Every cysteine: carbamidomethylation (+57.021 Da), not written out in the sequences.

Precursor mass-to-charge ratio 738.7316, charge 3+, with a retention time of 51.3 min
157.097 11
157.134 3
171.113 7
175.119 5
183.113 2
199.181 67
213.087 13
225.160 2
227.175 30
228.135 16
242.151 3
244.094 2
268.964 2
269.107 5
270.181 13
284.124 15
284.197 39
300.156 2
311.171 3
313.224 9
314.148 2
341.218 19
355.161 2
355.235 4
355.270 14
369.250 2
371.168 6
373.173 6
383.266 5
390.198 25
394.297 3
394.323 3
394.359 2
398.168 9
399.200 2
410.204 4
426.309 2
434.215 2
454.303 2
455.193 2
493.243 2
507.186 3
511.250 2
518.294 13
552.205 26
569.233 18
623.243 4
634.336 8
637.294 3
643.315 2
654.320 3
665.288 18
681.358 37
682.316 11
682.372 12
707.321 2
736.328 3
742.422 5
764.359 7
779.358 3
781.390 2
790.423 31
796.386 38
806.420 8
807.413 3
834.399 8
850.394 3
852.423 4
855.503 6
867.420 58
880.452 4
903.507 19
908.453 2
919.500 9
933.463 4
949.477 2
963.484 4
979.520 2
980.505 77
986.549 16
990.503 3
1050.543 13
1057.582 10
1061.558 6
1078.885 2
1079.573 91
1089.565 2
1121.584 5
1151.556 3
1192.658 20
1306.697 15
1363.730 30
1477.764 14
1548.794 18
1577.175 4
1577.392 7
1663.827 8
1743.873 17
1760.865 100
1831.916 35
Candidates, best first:
1. IIGVAPDANGNIVLADYKNEK	0.99
Mods: none
Elemental formula: C98H160N26O32
Precursor mass error: +1.7 ppm
Matched intensity: 63%
Cleavages seen: 17 of 20
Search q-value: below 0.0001
Protein match: Tetratricopeptide repeat protein (FUT82_11740, A0A0B7H223)
Precursor neutral mass: 2213.173 Da
Explained peaks: y3 at 390.198 | y4 at 518.294 | y5 at 681.358 | y6 at 796.386 | y7 at 867.420 | y7^2 at 434.215 | y8 at 980.505 | y9 at 1079.573 | y10 at 1192.658 | y11 at 1306.697 | y12 at 1363.730 | y13 at 1477.764 | y14 at 1548.794 | y15 at 1663.827 | y17 at 1831.916 | b2 at 227.175 | b3 at 284.197 | b4 at 383.266 | b5 at 454.303 | y3-NH3 at 373.173 | y6-NH3 at 779.358 | y7-NH3 at 850.394 | y8-NH3 at 963.484 | y9-H2O at 1061.558 | a2 at 199.181 | a4 at 355.270 | a5 at 426.309 | int GV at 157.097 | int IG at 171.113 | int PD at 213.087 | int NI at 228.135 | int NE at 244.094 | int IGV at 270.181 | int APD at 284.124 | int LAD at 300.156 | int IGVA at 341.218 | int APDA at 355.161 | int PDAN at 398.168 | int NGNI at 399.200 | int PDANGN at 569.233

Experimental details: The sample: organism: Treponema phagedenis; material: cell pellet. Protease: trypsin. Instrument for these spectra: Q Exactive.